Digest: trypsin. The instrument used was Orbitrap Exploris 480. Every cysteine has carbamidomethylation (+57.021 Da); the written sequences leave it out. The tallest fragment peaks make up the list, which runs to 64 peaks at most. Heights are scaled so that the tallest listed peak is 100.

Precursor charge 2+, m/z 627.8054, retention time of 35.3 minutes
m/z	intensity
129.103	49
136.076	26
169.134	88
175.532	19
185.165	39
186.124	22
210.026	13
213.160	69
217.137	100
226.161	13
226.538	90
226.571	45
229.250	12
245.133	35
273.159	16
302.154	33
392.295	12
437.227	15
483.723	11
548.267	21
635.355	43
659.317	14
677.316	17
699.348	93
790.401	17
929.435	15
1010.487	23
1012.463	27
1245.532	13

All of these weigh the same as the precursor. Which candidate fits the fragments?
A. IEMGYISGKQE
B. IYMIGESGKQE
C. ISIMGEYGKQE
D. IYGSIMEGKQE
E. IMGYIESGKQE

Answer: E

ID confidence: 0.99
Fragment ions: {"217.137": "a(2)", "245.133": "b(2)", "302.154": "b(3)", "136.076": "immonium Y", "1010.487": "y(9)", "548.267": "y(5)", "677.316": "y(6)", "790.401": "y(7)", "273.159": "int SGK"}